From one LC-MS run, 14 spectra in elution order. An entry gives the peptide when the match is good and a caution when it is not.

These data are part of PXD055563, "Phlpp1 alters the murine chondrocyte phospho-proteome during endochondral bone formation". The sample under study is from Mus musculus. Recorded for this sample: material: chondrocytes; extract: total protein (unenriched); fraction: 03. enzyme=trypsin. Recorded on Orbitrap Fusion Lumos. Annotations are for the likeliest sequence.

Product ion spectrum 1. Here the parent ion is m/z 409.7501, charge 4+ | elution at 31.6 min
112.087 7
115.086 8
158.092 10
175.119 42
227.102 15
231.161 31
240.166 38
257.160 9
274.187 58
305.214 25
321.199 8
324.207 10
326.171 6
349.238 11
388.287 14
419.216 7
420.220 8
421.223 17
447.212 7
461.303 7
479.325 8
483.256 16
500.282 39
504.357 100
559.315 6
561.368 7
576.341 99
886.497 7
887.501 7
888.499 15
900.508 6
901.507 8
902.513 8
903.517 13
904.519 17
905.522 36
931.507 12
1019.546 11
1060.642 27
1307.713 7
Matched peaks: b2+ (576.34) | y2+ (274.19) | y1+ (175.12) | y4+ (500.28) | b1++ (231.16) | y6+ (1060.64) | whole tag (305.21) | y4-NH3+ (483.26) | PE internal (227.10) | y1-NH3+ (158.09) | y2-NH3+ (257.16) | QK[TMTpro] internal (561.37) | Imm-R-NH3 (112.09) | PEV internal (326.17) | b2-NH3+ (559.32)
Call: [TMTpro]-RN[Deamidated]QK[TMTpro]PEVR
Estimated confidence: 99%

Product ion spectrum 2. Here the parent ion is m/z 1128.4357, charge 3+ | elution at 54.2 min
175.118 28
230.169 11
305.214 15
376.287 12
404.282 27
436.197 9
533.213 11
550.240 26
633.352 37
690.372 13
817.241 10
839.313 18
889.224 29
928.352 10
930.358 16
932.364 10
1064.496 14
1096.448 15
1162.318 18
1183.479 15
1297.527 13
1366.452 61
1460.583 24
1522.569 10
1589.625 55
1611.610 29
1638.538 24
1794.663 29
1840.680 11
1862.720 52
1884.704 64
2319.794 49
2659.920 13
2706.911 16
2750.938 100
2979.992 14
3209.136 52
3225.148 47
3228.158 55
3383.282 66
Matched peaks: y23+ (2750.94) | p+ (3383.28) | y13+ (1589.63) | y16+ (1862.72) | y19+ (2319.79) | b3+ (633.35) | b13+ (1794.66) | y1+ (175.12) | b1+ (404.28) | y4+ (550.24) | y12+ (1460.58) | y6+ (839.31) | y9+ (1096.45) | whole tag (305.21) | y10+ (1183.48) | b7+ (1064.50) | y25+ (2979.99) | b4+ (690.37) | y11+ (1297.53) | a1+ (376.29) | y4-NH3+ (533.21) | y3+ (436.20)
Call: [TMTpro]-VNDGVC[Carbamidomethyl]DC[Carbamidomethyl]C[Carbamidomethyl]DGTDEYNSGTVC[Carbamidomethyl]ENTC[Carbamidomethyl]R with a sodium ion in place of a proton (+21.982 Da); the site is not settled
Estimated confidence: 90%

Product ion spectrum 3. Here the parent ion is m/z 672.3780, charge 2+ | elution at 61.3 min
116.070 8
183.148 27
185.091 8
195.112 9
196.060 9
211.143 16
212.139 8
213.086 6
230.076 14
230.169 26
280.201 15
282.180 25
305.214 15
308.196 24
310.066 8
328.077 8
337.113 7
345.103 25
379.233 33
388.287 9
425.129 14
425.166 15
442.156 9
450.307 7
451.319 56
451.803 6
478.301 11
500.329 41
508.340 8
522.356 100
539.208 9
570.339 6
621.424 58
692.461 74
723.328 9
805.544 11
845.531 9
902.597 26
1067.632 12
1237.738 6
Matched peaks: y2+ (522.36) | y4+ (692.46) | y3+ (621.42) | y1+ (451.32) | y7++ (500.33) | PPIA internal (379.23) | PI-CO internal (183.15) | y6+ (902.60) | PIA internal (282.18) | b3+ (345.10) | PPI internal (308.20) | PI internal (211.14) | whole tag (305.21) | b4-NH3+ (425.13) | b2+ (230.08) | y5+ (805.54) | PPIAV internal (478.30) | PP internal (195.11) | b4+ (442.16) | b7+ (723.33) | b5+ (539.21) | b3-NH3+ (328.08) | DP-CO internal (185.09) | DP internal (213.09) | y6++ (451.80)
Call: DNDPPIAVAK[TMTpro]
Estimated confidence: 99%

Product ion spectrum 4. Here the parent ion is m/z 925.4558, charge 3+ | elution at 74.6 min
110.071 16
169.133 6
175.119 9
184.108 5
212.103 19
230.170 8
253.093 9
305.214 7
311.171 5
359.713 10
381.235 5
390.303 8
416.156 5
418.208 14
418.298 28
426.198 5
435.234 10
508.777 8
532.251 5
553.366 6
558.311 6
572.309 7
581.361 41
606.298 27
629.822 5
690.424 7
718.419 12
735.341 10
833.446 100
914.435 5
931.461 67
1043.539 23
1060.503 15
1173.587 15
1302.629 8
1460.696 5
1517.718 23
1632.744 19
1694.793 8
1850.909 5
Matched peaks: b4+ (833.45) | y8+ (931.46) | b2+ (581.36) | b1+ (418.30) | y5+ (606.30) | y14+ (1517.72) | PN internal (212.10) | Imm-H (110.07) | y9+ (1060.50) | y10+ (1173.59) | y3-NH3+ (418.21) | b3+ (718.42) | y3+ (435.23) | y6+ (735.34) | b3++ (359.71) | y1+ (175.12) | HD internal (253.09) | a1+ (390.30) | y11+ (1302.63) | whole tag (305.21) | b7++ (572.31) | a3+ (690.42) | a2+ (553.37) | YHD internal (416.16) | y13+ (1460.70) | DPNV internal (426.20) | PN-CO internal (184.11) | PNV internal (311.17) | y8-NH3+ (914.44) | y4-NH3+ (532.25)
Call: [TMTpro]-LYHDPNVNGGTELEPVEGNPYR
Estimated confidence: 90%

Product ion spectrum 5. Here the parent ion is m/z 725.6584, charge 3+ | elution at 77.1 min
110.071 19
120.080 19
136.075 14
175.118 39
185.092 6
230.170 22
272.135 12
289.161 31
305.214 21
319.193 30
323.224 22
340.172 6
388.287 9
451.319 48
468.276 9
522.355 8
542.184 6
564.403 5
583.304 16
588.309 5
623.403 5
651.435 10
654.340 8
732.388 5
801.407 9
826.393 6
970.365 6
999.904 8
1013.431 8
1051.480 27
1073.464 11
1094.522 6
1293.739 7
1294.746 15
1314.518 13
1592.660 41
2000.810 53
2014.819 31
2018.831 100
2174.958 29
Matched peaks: y15+ (1592.66) | y1+ (175.12) | y2+ (289.16) | p+ (2174.96) | y10+ (1051.48) | whole tag (305.21) | Imm-F (120.08) | b2+ (583.30) | Imm-Y (136.08) | y2-NH3+ (272.14) | b1+ (468.28) | b4+ (801.41) | b3+ (654.34) | y5+ (588.31)
Call: [TMTpro]-YDAFGEDSSSAMGIENR plus a sodium ion in place of a proton (+21.982 Da), site not determined
Estimated confidence: 90%

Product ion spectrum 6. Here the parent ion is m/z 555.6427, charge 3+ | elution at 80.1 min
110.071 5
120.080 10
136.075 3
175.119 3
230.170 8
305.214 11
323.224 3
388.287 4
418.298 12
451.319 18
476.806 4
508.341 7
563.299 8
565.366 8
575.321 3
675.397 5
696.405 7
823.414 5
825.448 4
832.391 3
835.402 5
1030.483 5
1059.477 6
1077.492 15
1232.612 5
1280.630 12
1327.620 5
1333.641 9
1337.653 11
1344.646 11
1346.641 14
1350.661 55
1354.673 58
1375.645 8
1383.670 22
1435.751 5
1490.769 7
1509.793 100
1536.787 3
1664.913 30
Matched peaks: p+ (1664.91) | y1+ (451.32) | b1+ (418.30) | whole tag (305.21) | b3+ (675.40)
Call: [TMTpro]-LQEMESAVK[TMTpro] + a sodium ion in place of a proton (+21.982 Da) (site open)
Estimated confidence: 25%
Close rivals: [TMTpro]-LFMEM[Oxidation]NQK[TMTpro] 20%
More than one peptide fits the precursor and some of the fragments.

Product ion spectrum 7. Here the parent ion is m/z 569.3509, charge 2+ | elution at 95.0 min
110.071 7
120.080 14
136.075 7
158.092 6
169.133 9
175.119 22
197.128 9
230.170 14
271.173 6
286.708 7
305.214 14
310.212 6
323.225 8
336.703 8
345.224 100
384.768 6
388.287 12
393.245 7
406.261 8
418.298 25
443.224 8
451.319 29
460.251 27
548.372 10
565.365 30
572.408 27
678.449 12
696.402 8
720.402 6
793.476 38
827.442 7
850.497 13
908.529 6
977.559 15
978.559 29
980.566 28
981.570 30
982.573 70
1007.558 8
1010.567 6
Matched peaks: y3+ (345.22) | b4+ (793.48) | b2+ (565.37) | y4+ (460.25) | b1+ (418.30) | y1+ (175.12) | whole tag (305.21) | Imm-F (120.08) | b5+ (850.50) | b3+ (678.45) | y4-NH3+ (443.22) | y6+ (720.40) | y1-NH3+ (158.09) | y2-NH3+ (271.17)
Call: [TMTpro]-LFIN[Deamidated]GLR
Estimated confidence: 99%

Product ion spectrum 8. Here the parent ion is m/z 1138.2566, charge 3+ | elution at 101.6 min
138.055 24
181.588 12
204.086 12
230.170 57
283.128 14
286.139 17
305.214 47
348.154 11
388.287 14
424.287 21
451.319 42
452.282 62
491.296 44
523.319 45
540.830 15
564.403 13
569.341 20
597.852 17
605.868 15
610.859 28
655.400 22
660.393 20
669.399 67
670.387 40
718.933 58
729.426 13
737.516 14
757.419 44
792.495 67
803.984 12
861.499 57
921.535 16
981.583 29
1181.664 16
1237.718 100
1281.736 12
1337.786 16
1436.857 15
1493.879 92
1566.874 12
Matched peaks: y4+ (792.50) | b1+ (452.28) | whole tag (305.21) | b2+ (523.32) | b4+ (757.42) | y1+ (451.32) | b3+ (670.39) | a1+ (424.29) | y5+ (921.54) | a4+ (729.43) | y2+ (564.40)
Call: [TMTpro]-FAFSPLSEEDEEDEQK[TMTpro]EPMLK[TMTpro] at M+2
Estimated confidence: 90%

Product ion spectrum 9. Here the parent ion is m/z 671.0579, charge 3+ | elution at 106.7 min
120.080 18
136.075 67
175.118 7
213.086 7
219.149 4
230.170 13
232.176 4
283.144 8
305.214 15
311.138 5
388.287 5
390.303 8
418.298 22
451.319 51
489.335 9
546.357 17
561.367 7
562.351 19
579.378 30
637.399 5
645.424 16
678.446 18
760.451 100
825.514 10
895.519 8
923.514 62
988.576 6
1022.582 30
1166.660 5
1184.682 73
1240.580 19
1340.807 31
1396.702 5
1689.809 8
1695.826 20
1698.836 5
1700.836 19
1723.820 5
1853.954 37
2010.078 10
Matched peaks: b5+ (760.45) | Imm-Y (136.08) | b6+ (923.51) | y1+ (451.32) | y2+ (579.38) | b7+ (1022.58) | b1+ (418.30) | y2-NH3+ (562.35) | Imm-F (120.08) | y3+ (678.45) | b3+ (546.36) | b4+ (645.42) | whole tag (305.21) | y4+ (825.51) | b2+ (489.34) | YF-CO internal (283.14) | a6+ (895.52) | a1+ (390.30) | y2-H2O+ (561.37) | y5+ (988.58) | YF internal (311.14)
Call: [TMTpro]-IAGVDYVYFVQK[TMTpro] at M+1
Estimated confidence: 99%

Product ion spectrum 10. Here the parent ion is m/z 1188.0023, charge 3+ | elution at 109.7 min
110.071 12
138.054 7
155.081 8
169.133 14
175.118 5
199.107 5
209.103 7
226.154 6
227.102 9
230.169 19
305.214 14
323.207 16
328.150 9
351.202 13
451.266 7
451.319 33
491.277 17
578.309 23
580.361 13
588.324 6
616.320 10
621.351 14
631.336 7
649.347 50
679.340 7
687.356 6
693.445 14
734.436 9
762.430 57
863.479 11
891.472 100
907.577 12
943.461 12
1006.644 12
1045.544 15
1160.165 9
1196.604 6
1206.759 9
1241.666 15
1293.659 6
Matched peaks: b6+ (891.47) | b5+ (762.43) | b4+ (649.35) | y1+ (451.32) | b3+ (578.31) | b2+ (491.28) | b8+ (1045.54) | b10+ (1241.67) | a4+ (621.35) | whole tag (305.21) | y3+ (693.45) | y2+ (580.36) | PGPV internal (351.20) | y5+ (907.58) | y6+ (1006.64) | Imm-H (110.07) | a6+ (863.48) | PET internal (328.15) | a5+ (734.44) | y20++ (1160.17) | EP internal (227.10) | y8+ (1206.76) | PG internal (155.08) | b4-H2O+ (631.34) | HA internal (209.10) | TP internal (199.11)
Call: [TMTpro]-GESALEPGPVPETPAGGPVHAVTVVTLLEK[TMTpro] at M+2
Estimated confidence: 90%

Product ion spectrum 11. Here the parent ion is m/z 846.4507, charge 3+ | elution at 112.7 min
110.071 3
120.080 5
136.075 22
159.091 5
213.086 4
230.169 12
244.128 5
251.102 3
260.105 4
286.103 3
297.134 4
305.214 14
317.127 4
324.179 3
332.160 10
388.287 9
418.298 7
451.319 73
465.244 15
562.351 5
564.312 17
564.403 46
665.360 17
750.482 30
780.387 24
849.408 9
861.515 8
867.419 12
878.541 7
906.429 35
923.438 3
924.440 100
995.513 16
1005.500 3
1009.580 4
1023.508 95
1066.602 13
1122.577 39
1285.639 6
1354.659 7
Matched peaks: b6+ (924.44) | b7+ (1023.51) | y1+ (451.32) | y2+ (564.40) | b8+ (1122.58) | b6-H2O+ (906.43) | y3+ (750.48) | b4+ (780.39) | Imm-Y (136.08) | b3+ (665.36) | b2+ (564.31) | a7+ (995.51) | b1+ (465.24) | whole tag (305.21) | y6+ (1066.60) | b5+ (867.42) | b5-H2O+ (849.41) | y4-NH3+ (861.52) | b10-H2O+ (1354.66) | y4+ (878.54) | b9+ (1285.64) | SGV internal (244.13) | Imm-W (159.09) | y5+ (1009.58) | MQ internal (260.11) | GMQ internal (317.13) | YS internal (251.10) | b7-H2O+ (1005.50)
Call: [TMTpro]-C[Carbamidomethyl]VTDSGVVYSVGMQWLK[TMTpro]
Estimated confidence: 99%

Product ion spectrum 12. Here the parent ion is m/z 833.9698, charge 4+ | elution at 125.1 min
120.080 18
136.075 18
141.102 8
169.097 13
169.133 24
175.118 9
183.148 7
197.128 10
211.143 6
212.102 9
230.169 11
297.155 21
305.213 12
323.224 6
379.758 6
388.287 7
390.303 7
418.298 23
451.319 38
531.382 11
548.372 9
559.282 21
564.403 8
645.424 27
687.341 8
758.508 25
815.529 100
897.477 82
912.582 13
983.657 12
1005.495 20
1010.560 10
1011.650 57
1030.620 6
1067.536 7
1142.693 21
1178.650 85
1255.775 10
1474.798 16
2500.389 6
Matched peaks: b5+ (815.53) | y11+ (1178.65) | y8+ (897.48) | b7+ (1011.65) | b3+ (645.42) | b4+ (758.51) | PV-CO internal (169.13) | b1+ (418.30) | AQP internal (297.16) | b8+ (1142.69) | y5+ (559.28) | PA internal (169.10) | b6+ (912.58) | a7+ (983.66) | whole tag (305.21) | b2+ (531.38) | b9+ (1255.78) | PV internal (197.13) | y9+ (1010.56) | y1+ (175.12) | y6+ (687.34) | PA-CO internal (141.10) | LP-CO internal (183.15) | a1+ (390.30) | LP internal (211.14)
Call: [TMTpro]-IINLGPVMLISEEQP[Oxidation]AQPALPIQPEGTR at M+1
Estimated confidence: 80%
Close rivals: [TMTpro]-IINLGPVM[Oxidation]LISEEQPAQPALPIQPEGTR at M+1 5%
Positional isomers that this scan does not fully resolve.

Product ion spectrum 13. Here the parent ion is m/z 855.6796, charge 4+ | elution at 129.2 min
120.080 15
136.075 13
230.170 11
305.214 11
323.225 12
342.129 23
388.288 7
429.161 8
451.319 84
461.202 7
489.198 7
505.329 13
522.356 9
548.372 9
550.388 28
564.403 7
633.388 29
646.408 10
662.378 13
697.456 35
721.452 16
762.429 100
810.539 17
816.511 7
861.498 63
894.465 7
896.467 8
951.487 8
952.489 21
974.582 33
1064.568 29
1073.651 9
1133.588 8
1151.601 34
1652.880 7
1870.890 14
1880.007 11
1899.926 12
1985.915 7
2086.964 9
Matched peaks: b4+ (762.43) | y1+ (451.32) | b5+ (861.50) | b6+ (974.58) | b3+ (633.39) | y2+ (550.39) | y4+ (721.45) | Imm-F (120.08) | y14+ (1870.89) | Imm-Y (136.08) | b2+ (505.33) | b15+ (1899.93) | whole tag (305.21) | y16+ (2086.96) | b7+ (1073.65) | VEMT internal (461.20) | y15+ (1985.92)
Call: [TMTpro]-SIQEVLVEMTDGGVDYSFEC[Carbamidomethyl]IGNVK[TMTpro] + a sodium ion in place of a proton (+21.982 Da) (site open)
Estimated confidence: 90%

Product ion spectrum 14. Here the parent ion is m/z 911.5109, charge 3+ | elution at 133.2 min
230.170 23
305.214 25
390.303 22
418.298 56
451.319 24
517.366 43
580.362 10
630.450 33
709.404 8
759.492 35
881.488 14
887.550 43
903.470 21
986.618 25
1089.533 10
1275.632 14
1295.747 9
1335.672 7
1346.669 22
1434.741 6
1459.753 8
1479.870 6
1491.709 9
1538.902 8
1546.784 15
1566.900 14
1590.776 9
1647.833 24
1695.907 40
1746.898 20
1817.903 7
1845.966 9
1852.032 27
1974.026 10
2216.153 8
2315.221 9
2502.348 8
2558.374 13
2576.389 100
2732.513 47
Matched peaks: b1+ (418.30) | p+ (2732.51) | b2+ (517.37) | b5+ (887.55) | b4+ (759.49) | b3+ (630.45) | b15+ (1852.03) | b6+ (986.62) | whole tag (305.21) | y13+ (1647.83) | y1+ (451.32) | y10+ (1346.67) | a1+ (390.30) | y14+ (1746.90) | y12+ (1546.78) | y5+ (881.49) | y9+ (1275.63) | y2+ (580.36) | y7+ (1089.53) | y16+ (1974.03) | y19+ (2315.22) | y15+ (1845.97) | y3+ (709.40) | y11+ (1459.75) | y18+ (2216.15)
Call: [TMTpro]-LVLEQVVTSIASVADTAEEK[TMTpro] + a sodium ion in place of a proton (+21.982 Da) (site open)
Estimated confidence: 90%